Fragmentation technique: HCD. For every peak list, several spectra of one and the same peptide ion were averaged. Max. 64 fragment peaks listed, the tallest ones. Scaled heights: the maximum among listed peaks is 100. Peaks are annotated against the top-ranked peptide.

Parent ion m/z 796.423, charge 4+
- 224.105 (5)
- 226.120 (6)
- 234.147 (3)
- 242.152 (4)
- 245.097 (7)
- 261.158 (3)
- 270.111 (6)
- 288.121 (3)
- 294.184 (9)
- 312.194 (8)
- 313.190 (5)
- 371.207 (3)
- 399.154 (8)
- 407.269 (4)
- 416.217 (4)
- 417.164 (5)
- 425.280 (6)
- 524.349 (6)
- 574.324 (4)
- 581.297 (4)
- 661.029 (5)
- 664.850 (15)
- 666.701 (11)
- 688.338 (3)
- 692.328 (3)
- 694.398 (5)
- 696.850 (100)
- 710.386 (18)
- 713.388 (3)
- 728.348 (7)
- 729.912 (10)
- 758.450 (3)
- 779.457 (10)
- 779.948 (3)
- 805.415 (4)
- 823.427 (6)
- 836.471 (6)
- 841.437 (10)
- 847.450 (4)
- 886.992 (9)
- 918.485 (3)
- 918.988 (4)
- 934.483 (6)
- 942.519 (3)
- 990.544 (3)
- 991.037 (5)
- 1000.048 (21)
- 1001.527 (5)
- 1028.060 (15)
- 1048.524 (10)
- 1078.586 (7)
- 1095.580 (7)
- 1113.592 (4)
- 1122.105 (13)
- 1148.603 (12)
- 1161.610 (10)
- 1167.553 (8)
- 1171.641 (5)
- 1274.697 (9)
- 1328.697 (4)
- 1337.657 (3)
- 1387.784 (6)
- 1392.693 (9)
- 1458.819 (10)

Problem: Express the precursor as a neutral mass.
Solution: Evaluating 4 × (m/z − 1.00728) gives 3181.663 Da.

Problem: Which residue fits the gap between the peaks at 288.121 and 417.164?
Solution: That is a gap of 129.043, so it matches glutamate (E) (residue mass 129.043).

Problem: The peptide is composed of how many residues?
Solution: Its length is 30 residues.

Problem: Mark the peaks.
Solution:
mz,ion
226.120,internal PQ
234.147,y2
270.111,b3-H2O
288.121,b3
294.184,internal PIT-H2O
312.194,internal PIT
371.207,y3
399.154,b4-H2O
417.164,b4
425.280,internal PITI
524.349,internal PITIV
666.701,y18+++
694.398,y12++
710.386,y6
728.348,b7
729.912,y13++
823.427,b8-H2O
836.471,y15++
841.437,b8
847.450,y7
886.992,y16++
934.483,y8
942.519,y17-NH3++
990.544,y18-H2O++
991.037,y18-NH3++
1028.060,y19++
1048.524,y9
1078.586,y20++
1113.592,y21-NH3++
1122.105,y21++
1161.610,y10
1171.641,y22++
1274.697,y11
1387.784,y12
1458.819,y13

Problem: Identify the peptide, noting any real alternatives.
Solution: ESAEPITIVSTGPQTNVALLLNSHPELHSK
Match probability: 0.99

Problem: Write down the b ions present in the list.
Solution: b3, b4, b7 and b8.